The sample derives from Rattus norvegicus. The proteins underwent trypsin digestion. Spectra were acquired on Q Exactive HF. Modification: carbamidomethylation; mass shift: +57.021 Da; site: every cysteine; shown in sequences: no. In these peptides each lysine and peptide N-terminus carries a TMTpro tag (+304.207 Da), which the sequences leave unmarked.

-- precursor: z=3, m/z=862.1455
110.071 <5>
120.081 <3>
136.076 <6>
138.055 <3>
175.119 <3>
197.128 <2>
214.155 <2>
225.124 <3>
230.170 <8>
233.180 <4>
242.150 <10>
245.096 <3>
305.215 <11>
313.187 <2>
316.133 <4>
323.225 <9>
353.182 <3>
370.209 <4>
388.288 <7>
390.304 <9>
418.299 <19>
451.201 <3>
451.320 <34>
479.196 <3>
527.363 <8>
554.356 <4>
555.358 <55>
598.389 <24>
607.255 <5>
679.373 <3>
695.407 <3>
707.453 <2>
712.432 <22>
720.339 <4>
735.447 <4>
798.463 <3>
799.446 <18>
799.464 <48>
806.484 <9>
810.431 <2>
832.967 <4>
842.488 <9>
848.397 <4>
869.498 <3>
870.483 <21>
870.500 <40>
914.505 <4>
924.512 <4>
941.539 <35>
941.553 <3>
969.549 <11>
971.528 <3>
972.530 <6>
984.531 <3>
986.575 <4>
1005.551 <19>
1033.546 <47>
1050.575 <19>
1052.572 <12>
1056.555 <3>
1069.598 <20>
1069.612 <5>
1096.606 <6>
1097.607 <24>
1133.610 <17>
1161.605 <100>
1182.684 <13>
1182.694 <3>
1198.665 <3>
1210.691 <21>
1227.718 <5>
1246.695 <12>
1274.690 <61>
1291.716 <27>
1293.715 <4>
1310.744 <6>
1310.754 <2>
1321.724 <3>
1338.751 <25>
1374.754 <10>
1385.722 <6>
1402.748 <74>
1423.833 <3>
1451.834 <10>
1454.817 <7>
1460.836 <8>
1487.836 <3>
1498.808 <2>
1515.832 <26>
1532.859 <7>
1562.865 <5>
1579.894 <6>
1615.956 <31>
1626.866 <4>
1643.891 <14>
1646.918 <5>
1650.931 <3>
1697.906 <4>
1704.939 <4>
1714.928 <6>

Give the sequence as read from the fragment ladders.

Taking the precursor at m/z 862.1455 with its charge of 3+, we get a neutral mass of 2583.415 Da.

y ions, from the C-terminus, starting at water plus a proton (19.018):
y1 451.320: +432.302 = K(+304.21)
y2 598.389: +147.069 = F
y3 712.432: +114.043 = N
y4 799.464: +87.032 = S
y5 870.500: +71.036 = A
y6 941.539: +71.039 = A
y7 1069.598: +128.059 = Q
y8 1182.684: +113.086 = L/I
y9 1310.744: +128.060 = Q
y10 1423.833: +113.089 = L/I
Remaining mass between the last y ion and MH+: 1160.59 = a gap of unknown composition

b series, read from the N-terminus, beginning at a proton (1.007):
b1 418.299: +417.292 = L/I with the terminal +304.21
b2 555.358: +137.059 = H
b4 799.446: +244.088 = a gap that could be D + E, or M(+15.99) + P
b5 870.483: +71.037 = A
b6 1033.546: +163.063 = Y
b7 1161.605: +128.059 = Q
b8 1274.690: +113.085 = L/I
b9 1402.748: +128.058 = Q
b10 1515.832: +113.084 = L/I
b11 1643.891: +128.059 = Q
b12 1714.928: +71.037 = A

Result: LH[244.088 Da]AYQLQLQAASNFK, incomplete where a mass is shown. Read L as L or I.

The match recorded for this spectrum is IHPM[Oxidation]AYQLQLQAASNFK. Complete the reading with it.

244.088 = PM[Oxidation] (calculated 244.088)
Total: 2583.413 Da calculated, 2583.415 Da from the precursor.

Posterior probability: 99%
Ion assignments:
  1161.605 b7
  1402.748 b9
  1274.690 b8
  555.358 b2
  799.464 y4
  1033.546 b6
  870.500 y5
  941.539 y6
  451.320 y1
  1515.832 b10
  1338.751 b9-64
  598.389 y2
  1097.607 b7-64
  712.432 y3
  1210.691 b8-64
  870.483 b5
  1069.598 y7
  1005.551 a6
  418.299 b1
  799.446 b4
  1133.610 a7
  1643.891 b11
  1182.684 y8
  1052.572 y7-17
  1246.695 a8
  305.215 whole tag
  969.549 b6-64
  242.150 internal QL
  1451.834 b10-64
  1374.754 a9
  390.304 a1
  842.488 a5
  806.484 b5-64
  527.363 a2
  1579.894 b11-64
  1714.928 b12
  1310.744 y9
  1385.722 b9-17
  136.076 imm. Y
  607.255 internal PM[Oxidation]AYQ
  110.071 imm. H
  735.447 b4-64
  1626.866 b11-17
  370.209 internal QLQ
  1697.906 b12-17
  924.512 y6-17
  1293.715 y9-17
  720.339 internal PM[Oxidation]AYQL
  316.133 internal PM[Oxidation]A
  245.096 internal PM[Oxidation]
  120.081 imm. F
  695.407 y3-17
  1487.836 a10
  479.196 internal PM[Oxidation]AY
  1650.931 b12-64
  1423.833 y10
  1498.808 b10-17
  214.155 internal QL-28
  313.187 internal LQA